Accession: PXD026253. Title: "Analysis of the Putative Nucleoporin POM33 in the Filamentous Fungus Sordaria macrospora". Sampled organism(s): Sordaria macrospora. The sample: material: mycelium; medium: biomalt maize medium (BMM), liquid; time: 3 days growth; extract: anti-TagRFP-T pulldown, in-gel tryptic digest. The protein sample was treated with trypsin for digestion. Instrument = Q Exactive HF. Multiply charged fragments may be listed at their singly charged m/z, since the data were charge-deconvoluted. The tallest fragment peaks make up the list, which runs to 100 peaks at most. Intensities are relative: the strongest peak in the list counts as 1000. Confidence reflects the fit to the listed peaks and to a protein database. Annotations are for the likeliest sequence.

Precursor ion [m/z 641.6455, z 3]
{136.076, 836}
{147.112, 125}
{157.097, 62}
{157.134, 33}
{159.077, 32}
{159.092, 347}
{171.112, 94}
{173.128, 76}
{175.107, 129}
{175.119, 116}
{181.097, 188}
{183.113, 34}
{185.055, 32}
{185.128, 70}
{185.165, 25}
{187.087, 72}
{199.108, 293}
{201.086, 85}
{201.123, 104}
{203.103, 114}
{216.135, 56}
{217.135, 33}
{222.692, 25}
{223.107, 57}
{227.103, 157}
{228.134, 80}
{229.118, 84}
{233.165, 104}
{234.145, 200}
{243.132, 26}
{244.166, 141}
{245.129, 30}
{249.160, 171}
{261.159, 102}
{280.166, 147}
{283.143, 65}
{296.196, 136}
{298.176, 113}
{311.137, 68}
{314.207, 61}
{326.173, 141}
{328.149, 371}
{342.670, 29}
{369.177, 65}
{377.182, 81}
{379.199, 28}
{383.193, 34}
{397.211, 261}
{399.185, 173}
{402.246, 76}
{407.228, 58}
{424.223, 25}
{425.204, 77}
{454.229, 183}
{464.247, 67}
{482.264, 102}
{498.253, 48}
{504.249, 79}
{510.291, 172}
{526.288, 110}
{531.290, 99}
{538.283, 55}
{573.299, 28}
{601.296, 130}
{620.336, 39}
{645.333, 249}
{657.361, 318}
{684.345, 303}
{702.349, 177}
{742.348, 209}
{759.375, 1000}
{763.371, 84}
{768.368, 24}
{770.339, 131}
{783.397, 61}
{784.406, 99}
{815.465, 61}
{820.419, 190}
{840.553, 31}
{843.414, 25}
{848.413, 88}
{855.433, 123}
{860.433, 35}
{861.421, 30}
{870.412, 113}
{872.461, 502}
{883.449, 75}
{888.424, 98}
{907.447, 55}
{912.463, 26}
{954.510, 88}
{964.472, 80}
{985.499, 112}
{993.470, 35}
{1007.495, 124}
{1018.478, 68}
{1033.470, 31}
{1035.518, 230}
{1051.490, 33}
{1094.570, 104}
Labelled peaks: 175.119 y1 +R; 402.246 y3 +QV; 531.290 y4 +E; 645.333 y5 +N; 759.375 y6 +N; 872.461 y7 +I; 1035.518 y8 +Y; 227.103 b2 +PE; 326.173 b3 +V; 454.229 b4 +Q; 601.296 b5 +F; 702.349 b6 +T; 888.424 b7 +W; 1051.490 b8 +Y; 742.348 y6-NH3; 855.433 y7-NH3; 870.412 b7-H2O; 1033.470 b8-H2O; 199.108 a2; 298.176 a3; 860.433 a7; 201.123 internal-EV-CO; 228.134 internal-VQ; 229.118 internal-EV; 377.182 internal-QFT; 504.249 internal-EVQF; 136.076 Imm-Y; 159.092 Imm-W
Peptide call: PEVQFTWYINNEQVR
Est. probability: 90%
Modified residues: none
Intensity explained: 47%
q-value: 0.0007
Precursor neutral mass: 1921.915 Da
Cleavage: one end was not made by the enzyme
Residues whose order the peaks leave open: P1-E2, Q13-V14